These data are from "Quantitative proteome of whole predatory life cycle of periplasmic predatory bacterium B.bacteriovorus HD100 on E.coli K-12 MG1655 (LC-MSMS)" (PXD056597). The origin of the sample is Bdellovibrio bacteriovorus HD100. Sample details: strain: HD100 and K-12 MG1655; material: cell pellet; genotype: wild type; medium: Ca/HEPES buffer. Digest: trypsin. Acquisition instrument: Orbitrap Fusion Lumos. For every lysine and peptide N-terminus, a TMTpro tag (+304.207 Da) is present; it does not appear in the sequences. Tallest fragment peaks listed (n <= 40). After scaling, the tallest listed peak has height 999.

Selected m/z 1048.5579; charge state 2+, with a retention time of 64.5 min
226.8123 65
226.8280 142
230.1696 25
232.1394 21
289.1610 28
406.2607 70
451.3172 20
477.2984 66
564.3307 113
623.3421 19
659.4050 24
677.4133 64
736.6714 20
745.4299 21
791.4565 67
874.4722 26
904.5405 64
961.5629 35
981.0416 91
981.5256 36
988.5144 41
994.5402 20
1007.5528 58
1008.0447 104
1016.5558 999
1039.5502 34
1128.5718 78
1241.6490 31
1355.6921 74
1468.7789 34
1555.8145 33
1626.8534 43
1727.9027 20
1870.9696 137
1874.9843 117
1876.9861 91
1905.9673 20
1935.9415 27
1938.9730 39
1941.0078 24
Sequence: TASINLGM[+15.9949]NSSALNIGGR [secure, 99%]
Mods: oxidation on M8
Calculated mass: 2095.1016 Da
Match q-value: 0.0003
Protein's organism: Bdellovibrio bacteriovorus
Neutral mass: 2095.101 Da
Order taken from the database: S10-I15, G17-R18
Ion assignments: precursor-CH4SO^2 (1016.5558) | b3 (564.3307) | y12-CH4SO (1128.5718) | y14-CH4SO (1355.6921) | b1 (406.2607) | b5 (791.4565) | b2 (477.2984) | b4 (677.4133) | b6 (904.5405) | y17-CH4SO (1626.8534) | y10 (988.5144) | b7 (961.5629) | y15-CH4SO (1468.7789) | precursor-H2O^2 (1039.5502) | y16-CH4SO (1555.8145) | y13-CH4SO (1241.6490) | y3 (289.1610) | y9 (874.4722) | b4-H2O (659.4050) | y2 (232.1394)